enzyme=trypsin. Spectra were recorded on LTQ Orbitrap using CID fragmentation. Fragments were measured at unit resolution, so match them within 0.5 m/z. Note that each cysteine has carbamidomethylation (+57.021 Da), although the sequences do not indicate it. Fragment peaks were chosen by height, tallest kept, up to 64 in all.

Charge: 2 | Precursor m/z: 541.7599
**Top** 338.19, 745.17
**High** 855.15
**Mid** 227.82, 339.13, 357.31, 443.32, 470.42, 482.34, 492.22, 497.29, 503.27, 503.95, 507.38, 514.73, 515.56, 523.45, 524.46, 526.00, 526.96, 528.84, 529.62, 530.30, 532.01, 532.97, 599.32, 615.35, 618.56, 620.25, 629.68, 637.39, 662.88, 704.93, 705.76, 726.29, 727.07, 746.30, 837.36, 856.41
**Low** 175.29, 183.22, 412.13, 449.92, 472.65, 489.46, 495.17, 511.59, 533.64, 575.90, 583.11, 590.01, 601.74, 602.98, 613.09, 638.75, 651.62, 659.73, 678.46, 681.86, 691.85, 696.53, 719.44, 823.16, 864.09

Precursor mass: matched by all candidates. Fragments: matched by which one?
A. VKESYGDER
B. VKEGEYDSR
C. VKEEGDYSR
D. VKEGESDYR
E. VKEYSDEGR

The answer is D. Count of matched b and y ions: 6 for A, 6 for B, 6 for C, 8 for D and 6 for E.

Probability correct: 0.95
Assigned peaks: 338.19 is y2 | 492.22 is y8 2+ | 532.97 is p-H2O 2+ | 726.29 is y6 | 745.17 is b7 | 746.30 is b7 isotope | 837.36 is y7-H2O | 855.15 is y7